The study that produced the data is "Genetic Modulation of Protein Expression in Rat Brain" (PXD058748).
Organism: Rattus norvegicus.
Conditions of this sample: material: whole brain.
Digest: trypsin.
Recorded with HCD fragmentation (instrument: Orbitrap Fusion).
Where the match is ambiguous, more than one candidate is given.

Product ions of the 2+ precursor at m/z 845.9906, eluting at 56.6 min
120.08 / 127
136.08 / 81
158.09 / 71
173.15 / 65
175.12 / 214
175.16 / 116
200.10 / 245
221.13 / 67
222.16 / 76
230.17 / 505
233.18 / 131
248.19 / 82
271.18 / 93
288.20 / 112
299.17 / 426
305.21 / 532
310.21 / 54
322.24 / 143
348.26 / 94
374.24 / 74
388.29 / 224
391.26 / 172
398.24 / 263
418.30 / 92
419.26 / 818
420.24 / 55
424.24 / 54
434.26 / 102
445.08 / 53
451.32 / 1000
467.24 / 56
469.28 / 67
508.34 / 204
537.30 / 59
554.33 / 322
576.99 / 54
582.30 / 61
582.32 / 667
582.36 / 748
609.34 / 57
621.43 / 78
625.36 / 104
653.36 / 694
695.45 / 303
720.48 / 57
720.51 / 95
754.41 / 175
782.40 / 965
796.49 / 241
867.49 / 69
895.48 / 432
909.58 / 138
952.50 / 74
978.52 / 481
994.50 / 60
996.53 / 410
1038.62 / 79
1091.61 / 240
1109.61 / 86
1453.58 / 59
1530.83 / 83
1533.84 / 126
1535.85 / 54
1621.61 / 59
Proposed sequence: [TMTpro]-NYAELTIMK[TMTpro]
Assignment confidence: 99%
Modifications: a TMTpro tag on the N-terminus and a TMTpro tag on K9
Molecular formula: C64[13C]14H129N13[15N]4O21S
Intensity explained: 64%
Bonds covered: 8 of 8
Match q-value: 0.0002
Protein: Cytoplasmic linker associated protein 1 (Clasp1, F1LNQ9)
Matched peaks: {"y1": 451.32, "y2": 582.36, "y3": 695.45, "y4": 796.49, "y5": 909.58, "y6": 1038.62, "b1": 419.26, "b2": 582.32, "b3": 653.36, "b4": 782.40, "b5": 895.48, "b6": 996.53, "b7": 1109.61, "b6-H2O": 978.52, "b7-H2O": 1091.61, "a1": 391.26, "a2": 554.33, "a3": 625.36, "a4": 754.41, "a5": 867.49, "imm. Y": 136.08, "whole tag": 305.21}